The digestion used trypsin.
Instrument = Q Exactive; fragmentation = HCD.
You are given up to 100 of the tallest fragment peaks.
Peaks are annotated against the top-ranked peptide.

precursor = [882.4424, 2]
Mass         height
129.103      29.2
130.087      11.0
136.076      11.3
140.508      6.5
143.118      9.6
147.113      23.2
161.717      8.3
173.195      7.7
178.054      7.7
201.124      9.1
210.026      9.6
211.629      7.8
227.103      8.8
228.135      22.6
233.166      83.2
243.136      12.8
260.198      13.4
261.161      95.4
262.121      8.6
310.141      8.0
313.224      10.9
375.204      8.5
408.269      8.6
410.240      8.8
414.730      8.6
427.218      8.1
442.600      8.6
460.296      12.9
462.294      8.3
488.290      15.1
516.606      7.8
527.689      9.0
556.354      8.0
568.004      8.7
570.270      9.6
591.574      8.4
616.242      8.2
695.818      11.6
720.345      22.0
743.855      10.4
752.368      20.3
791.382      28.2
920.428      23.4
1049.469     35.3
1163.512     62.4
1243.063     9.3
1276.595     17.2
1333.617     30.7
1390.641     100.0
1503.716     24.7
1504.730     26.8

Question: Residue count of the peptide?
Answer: Number of residues: 16.

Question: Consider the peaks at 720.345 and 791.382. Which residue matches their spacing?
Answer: Measured gap 71.037 versus residue mass 71.037: a match to alanine (A).

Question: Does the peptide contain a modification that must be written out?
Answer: No.

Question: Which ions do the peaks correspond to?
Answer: 129.103 = y1-H2O, 130.087 = y1-NH3, 147.113 = y1, 228.135 = internal LN, 233.166 = a2, 260.198 = y2, 261.161 = b2, 375.204 = internal FIGG, 460.296 = a5, 488.290 = b5, 695.818 = y13²⁺, 720.345 = y6, 743.855 = y14-NH3²⁺, 752.368 = y14²⁺, 791.382 = y7, 920.428 = y8, 1049.469 = y9, 1163.512 = y10, 1276.595 = y11, 1333.617 = y12, 1390.641 = y13, 1503.716 = y14, 1504.730 = y14 iso1

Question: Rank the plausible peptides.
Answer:
  LFIGGLNEEASEEDIK | almost certain

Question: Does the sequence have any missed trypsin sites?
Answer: No missed cleavages.

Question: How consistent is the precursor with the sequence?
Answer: Computed m/z 882.4385, giving +4.4 ppm error.

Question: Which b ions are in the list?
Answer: b2 and b5.

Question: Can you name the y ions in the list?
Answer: y1, y2, y6, y7, y8, y9, y10, y11, y12, y13 and y14.